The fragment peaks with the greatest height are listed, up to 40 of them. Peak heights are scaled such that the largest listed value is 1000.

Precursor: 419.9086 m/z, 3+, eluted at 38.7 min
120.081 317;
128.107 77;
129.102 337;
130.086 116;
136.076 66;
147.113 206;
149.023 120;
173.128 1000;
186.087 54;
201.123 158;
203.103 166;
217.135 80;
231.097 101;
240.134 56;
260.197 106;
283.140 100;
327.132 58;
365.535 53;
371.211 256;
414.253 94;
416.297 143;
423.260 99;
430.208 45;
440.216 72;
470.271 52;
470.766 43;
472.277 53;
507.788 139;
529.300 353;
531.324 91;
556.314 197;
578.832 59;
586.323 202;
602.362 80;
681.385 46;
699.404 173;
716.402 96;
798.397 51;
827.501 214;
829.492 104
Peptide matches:
1. TVTEKIYYLK 99%
Mods: none
Formula: C60H96N12O17
Calculated monoisotopic mass: 1256.7016 Da
Mass error: +1.9 ppm
Explained intensity: 62%
Bonds covered: 8 of 9
Precursor neutral mass: 1256.704 Da
Ion assignments: 173.128 = a(2), 529.300 = y(8)^2, 129.102 = y(1)-H2O, 827.501 = y(6), 147.113 = y(1), 586.323 = y(4), 699.404 = y(5), 203.103 = int. TE-CO, 201.123 = b(2), 130.086 = y(1)-NH3, 260.197 = y(2), 231.097 = int. TE, 423.260 = y(3), 414.253 = y(6)^2, 440.216 = int. IYY, 136.076 = Imm-Y, 578.832 = y(9)^2, 327.132 = int. YY, 472.277 = int. TEKI

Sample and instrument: Organism(s): Homo sapiens. Digestion protease: trypsin. Fragmentation was done with HCD.